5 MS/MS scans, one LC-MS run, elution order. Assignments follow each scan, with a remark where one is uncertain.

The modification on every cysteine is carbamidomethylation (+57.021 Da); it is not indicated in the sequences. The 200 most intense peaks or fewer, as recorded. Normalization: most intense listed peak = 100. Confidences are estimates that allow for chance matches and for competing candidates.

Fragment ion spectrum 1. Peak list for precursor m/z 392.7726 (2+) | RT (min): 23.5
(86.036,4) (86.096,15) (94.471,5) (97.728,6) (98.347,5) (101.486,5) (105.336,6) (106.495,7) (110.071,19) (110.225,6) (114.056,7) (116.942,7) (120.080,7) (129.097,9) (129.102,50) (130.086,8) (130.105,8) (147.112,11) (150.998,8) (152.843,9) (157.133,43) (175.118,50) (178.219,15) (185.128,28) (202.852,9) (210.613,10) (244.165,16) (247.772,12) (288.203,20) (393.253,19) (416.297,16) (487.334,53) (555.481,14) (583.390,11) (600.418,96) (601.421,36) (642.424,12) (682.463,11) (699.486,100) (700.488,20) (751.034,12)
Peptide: ALLKALR [0.50]
Neutral mass: 783.531 Da
Assignments:
| m/z | ion |
|---|---|
| 86.096 | immonium L/I |
| 157.133 | a2+ |
| 175.118 | y1+ |
| 185.128 | b2+ |
| 288.203 | y2+ |
| 487.334 | y4+ |
| 583.390 | y5-NH3+ |
| 600.418 | y5+ |
| 601.421 | y5+ isotope |

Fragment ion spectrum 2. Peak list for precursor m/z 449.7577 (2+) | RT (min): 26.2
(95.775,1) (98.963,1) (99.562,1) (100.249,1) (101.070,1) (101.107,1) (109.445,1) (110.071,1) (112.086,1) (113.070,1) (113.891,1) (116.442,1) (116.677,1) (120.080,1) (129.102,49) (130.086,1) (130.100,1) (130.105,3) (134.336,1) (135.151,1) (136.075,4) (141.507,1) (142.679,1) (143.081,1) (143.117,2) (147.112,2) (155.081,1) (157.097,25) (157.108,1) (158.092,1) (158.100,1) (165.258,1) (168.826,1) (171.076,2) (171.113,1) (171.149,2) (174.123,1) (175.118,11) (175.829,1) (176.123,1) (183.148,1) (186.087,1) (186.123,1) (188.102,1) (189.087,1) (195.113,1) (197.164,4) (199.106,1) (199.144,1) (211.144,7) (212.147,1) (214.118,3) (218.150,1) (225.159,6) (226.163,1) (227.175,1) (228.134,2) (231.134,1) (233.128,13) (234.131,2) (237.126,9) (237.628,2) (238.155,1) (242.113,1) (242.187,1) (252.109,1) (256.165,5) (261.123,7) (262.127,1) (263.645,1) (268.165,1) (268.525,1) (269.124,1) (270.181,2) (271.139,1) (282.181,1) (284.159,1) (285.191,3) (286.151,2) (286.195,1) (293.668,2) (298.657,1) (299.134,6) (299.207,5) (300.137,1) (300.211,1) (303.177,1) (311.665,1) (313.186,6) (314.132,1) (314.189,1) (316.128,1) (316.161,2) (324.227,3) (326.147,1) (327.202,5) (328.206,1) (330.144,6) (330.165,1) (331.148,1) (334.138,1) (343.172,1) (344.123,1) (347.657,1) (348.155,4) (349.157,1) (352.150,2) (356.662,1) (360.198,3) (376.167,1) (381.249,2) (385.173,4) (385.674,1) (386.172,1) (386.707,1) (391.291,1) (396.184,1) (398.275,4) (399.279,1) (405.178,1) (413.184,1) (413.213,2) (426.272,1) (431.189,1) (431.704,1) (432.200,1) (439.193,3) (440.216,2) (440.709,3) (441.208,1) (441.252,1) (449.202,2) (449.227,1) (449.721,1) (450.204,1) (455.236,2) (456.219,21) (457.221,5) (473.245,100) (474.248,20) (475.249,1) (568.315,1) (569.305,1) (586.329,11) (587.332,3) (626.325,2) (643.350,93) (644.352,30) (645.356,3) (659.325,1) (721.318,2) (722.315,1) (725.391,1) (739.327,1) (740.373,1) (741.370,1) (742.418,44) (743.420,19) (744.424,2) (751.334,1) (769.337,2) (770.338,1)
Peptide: unidentified
Neutral mass: 897.501 Da

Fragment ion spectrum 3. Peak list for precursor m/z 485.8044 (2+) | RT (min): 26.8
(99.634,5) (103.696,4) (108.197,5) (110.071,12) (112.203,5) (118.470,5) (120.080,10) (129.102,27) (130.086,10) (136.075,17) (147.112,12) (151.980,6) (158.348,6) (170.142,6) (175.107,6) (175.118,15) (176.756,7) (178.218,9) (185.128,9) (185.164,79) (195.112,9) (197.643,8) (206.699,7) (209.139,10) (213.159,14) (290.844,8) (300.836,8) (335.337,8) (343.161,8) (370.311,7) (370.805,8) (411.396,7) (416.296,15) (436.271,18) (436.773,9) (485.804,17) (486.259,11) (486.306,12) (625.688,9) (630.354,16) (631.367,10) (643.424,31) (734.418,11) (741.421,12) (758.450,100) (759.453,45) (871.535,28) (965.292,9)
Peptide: VIDNILRK [0.90]
PTMs: none; Theoretical neutral mass: 969.5971 Da; Precursor mass error: -3.0 ppm; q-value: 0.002; Neutral mass: 969.594 Da; Order not fixed by the main ion series: N4-I5, L6-R7
Assignments:
| m/z | ion |
|---|---|
| 129.102 | y1-H2O+ |
| 130.086 | y1-NH3+ |
| 147.112 | y1+ |
| 185.164 | a2+ |
| 213.159 | b2+ |
| 343.161 | internal IDN |
| 416.296 | y3+ |
| 436.271 | y7++ |
| 436.773 | y7++ isotope |
| 485.804 | precursor++ |
| 486.306 | precursor++ isotope |
| 643.424 | y5+ |
| 741.421 | y6-NH3+ |
| 758.450 | y6+ |
| 759.453 | y6+ isotope |
| 871.535 | y7+ |

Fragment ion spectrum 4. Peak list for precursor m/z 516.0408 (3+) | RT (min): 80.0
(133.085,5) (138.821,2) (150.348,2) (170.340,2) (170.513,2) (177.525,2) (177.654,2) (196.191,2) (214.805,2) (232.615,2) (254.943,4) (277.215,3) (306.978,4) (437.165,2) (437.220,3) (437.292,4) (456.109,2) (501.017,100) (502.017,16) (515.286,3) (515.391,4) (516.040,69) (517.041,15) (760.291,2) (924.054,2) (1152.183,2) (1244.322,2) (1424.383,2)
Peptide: unidentified
Neutral mass: 1545.101 Da

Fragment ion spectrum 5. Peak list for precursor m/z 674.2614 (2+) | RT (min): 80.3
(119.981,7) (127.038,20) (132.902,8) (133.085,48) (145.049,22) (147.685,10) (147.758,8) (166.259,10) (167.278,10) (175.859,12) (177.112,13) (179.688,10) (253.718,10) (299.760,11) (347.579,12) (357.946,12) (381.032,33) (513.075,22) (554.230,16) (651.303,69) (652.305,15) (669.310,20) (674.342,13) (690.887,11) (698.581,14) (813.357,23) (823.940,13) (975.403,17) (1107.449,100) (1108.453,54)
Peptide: no confident match
Neutral mass: 1346.508 Da

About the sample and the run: Sample from Flavobacterium johnsoniae UW101. The sample: strain: UW101; extract: SDS-PAGE gel bands, trypsin digest. The protease used was trypsin. MS used: Orbitrap Fusion Lumos.